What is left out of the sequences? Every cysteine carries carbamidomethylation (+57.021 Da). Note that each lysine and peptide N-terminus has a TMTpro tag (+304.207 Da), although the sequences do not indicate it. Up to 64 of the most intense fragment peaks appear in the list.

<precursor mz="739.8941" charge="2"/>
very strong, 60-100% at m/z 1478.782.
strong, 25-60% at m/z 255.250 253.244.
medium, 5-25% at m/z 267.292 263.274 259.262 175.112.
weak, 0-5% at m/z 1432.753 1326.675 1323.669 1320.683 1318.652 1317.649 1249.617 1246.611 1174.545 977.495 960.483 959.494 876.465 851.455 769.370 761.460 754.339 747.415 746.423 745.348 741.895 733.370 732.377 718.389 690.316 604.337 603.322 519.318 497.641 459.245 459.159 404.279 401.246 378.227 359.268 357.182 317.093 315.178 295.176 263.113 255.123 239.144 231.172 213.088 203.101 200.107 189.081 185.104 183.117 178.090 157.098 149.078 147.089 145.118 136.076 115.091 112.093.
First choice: VDLDETMVPR
Assignment confidence: 90%
PTMs: only the fixed ones; Matched intensity: 38%; Protein: DNA topoisomerase 2-alpha (TOP2A, P41515); Protein positions: 1495-1504; Residues whose order the peaks leave open: L3-D4, M7-R10
Marked peaks: 603.322 -> y5 | 732.377 -> y6 | 960.483 -> y8 | 404.279 -> b1 | 519.318 -> b2 | 747.415 -> b4 | 876.465 -> b5 | 977.495 -> b6 | 959.494 -> b6-H2O | 1478.782 -> parent

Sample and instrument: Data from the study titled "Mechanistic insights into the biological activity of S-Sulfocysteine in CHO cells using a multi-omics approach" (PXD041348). The biological material was derived from Cricetulus griseus. The sample: run type: fraction series; strain: CHO-K1 GS; material: cells; extract: tryptic peptides, high pH reversed-phase fraction; fraction: fraction 1. Proteolytic enzyme: trypsin. These spectra were measured on timsTOF Pro.